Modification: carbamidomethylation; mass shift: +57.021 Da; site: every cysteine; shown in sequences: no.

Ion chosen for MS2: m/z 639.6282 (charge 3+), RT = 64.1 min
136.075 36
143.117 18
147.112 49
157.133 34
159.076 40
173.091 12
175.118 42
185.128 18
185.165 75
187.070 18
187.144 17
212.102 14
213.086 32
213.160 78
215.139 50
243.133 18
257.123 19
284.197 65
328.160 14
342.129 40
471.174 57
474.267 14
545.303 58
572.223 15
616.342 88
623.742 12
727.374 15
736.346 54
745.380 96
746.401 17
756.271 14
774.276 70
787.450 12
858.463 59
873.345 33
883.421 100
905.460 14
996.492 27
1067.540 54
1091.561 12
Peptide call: DAPDEETSDVLEAANAAAK - fairly confident
Elemental formula: C78H125N21O35
Share of listed intensity explained: 37%
Bond coverage: 7 of 18
Protein: K Homology domain-containing protein (PANT1444_LOCUS6999, A0A7S0EE98)
Location: 20-38
Neutral mass: 1915.863 Da
Fragment ions:
- y1 +K, 147.112
- y5, 474.267
- y6 +A, 545.303
- y7 +A, 616.342
- y8 +E, 745.380
- y9 +L, 858.463
- b2 +DA, 187.070
- y8-18, 727.374
- a2, 159.076
- internal AAN, 257.123
- internal AANA, 328.160
- internal PDE, 342.129
- internal PDEE, 471.174

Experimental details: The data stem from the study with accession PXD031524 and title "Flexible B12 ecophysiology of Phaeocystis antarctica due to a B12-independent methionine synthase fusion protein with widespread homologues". Sample: Phaeocystis antarctica. Proteins were subjected to digestion with trypsin. Analysis was carried out on Q Exactive.